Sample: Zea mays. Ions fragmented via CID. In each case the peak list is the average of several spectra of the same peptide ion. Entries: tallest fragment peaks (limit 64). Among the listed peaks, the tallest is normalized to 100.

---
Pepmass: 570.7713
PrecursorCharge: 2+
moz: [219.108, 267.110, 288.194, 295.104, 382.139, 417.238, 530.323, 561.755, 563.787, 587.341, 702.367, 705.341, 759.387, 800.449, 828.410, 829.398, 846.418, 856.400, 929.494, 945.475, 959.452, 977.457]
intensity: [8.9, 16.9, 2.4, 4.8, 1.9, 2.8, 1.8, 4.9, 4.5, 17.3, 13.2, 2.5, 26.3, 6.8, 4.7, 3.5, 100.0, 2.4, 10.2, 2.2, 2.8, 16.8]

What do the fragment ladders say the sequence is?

The neutral mass of the precursor (m/z 570.7713, 2+) is 1139.528 Da.

We read the y series from the C-terminus, starting from water plus a proton (19.018):
y2 288.194: +269.176 = a gap (could be L/I + R, in either order)
y3 417.238: +129.044 = E
y4 530.323: +113.085 = L/I
y5 587.341: +57.018 = G
y6 702.367: +115.026 = a gap consistent with D
y7 759.387: +57.020 = G
y8 846.418: +87.031 = S
y9 977.457: +131.039 = M
From: last y ion; to: whole peptide (MH+); difference: 163.08 = Y

The b series goes from the N-terminus, and its starting value is a proton (1.007):
b2 295.104: +294.097 = a gap (could be F + M(+15.99), or M + Y, in either order)
b3 382.139: +87.035 = S

Putting the steps together: YMSG(115.026 Da)GLE(269.176 Da). This is not a full sequence. L is written for L/I.

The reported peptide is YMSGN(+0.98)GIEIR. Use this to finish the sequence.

- N(+0.98): calculated 115.027, observed 115.026
- IR: calculated 269.185, observed 269.176
Whole peptide: calculated 1139.528 Da, measured 1139.528.

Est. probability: 99%
Identified fragments: y8 (846.418); y7 (759.387); y5 (587.341); a2 (267.110); y9 (977.457); y6 (702.367); p-H2O 2+ (561.755); b2 (295.104); y8-H2O (828.410); y8-NH3 (829.398); y9-H2O (959.452); y3 (417.238); y2 (288.194); b3 (382.139); y4 (530.323)